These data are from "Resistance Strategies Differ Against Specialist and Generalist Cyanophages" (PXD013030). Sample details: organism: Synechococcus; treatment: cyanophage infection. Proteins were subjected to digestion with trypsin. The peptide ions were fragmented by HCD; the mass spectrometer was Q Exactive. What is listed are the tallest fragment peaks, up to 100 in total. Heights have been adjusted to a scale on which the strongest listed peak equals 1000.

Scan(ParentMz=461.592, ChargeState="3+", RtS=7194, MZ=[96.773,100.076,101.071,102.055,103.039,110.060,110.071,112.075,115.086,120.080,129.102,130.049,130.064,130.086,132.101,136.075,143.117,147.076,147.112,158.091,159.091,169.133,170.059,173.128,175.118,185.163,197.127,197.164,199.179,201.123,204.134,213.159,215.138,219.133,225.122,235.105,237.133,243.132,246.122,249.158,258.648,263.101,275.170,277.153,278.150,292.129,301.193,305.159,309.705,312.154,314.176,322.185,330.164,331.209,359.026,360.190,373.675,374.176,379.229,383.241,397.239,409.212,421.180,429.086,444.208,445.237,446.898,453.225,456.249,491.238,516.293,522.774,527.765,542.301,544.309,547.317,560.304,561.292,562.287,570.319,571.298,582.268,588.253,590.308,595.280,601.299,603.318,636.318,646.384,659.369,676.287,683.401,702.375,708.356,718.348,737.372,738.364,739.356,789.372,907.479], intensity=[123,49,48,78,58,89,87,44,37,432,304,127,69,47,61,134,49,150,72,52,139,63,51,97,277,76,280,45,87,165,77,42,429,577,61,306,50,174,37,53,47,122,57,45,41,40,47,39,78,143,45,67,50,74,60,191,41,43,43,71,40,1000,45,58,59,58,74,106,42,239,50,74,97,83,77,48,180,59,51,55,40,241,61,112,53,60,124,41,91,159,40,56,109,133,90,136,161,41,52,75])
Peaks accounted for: 120.080 -> imm(F); 175.118 -> y1; 491.238 -> y4; 737.372 -> y6; 590.308 -> y5; 110.071 -> imm(H); 907.479 -> y8; 331.209 -> y3; 522.774 -> y9++; 158.091 -> y1-NH3; 516.293 -> b5-NH3; 258.648 -> b5-NH3++; 314.176 -> y3-NH3; 397.239 -> b7++; 571.298 -> y10++; 246.122 -> y4++
What it could be:
* KIPHGLFVC(cam)GVR: 0.99
Calculated monoisotopic mass: 1381.7653 Da | Share of listed intensity explained: 17% | Backbone bonds with an ion: 8 of 11 | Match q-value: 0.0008